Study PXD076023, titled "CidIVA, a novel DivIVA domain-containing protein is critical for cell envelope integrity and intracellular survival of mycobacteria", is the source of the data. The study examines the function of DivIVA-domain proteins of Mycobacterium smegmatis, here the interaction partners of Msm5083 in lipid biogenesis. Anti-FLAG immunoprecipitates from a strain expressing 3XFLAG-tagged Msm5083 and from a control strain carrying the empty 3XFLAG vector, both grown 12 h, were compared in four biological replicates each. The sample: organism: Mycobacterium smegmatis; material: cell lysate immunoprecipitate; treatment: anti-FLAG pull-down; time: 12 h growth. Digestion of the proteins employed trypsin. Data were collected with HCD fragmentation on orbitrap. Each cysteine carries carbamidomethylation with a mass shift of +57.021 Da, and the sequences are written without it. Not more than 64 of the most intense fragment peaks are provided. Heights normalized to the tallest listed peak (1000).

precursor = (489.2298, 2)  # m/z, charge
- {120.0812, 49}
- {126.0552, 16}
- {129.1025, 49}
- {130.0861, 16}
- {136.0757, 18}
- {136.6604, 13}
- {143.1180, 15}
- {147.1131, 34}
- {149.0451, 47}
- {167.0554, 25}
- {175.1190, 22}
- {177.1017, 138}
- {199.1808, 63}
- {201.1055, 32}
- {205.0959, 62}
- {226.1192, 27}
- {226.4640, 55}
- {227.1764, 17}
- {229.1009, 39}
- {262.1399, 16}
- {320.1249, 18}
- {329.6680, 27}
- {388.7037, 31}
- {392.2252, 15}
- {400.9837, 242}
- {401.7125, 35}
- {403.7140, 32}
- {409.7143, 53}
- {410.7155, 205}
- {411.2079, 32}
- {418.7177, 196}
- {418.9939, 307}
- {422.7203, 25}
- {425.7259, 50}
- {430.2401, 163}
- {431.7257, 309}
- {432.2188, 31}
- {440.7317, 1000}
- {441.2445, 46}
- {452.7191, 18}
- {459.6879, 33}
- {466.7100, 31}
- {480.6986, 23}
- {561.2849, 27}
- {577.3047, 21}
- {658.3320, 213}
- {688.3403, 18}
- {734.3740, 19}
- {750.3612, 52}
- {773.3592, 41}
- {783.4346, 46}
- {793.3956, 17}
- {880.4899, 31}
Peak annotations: imm. F (120.0812) | y1 (175.1190) | a2 (177.1017) | b2 (205.0959) | b3 (320.1249) | y6^2 (329.6680) | y4 (430.2401) | y5 (561.2849) | y6 (658.3320) | y7 (773.3592)
Assignment: GFDPMPASR (0.99)
Modifications: none; Calculated mass: 976.4437 Da; Precursor error: +1.4 ppm; Share of listed intensity explained: 18%; Neutral mass: 976.445 Da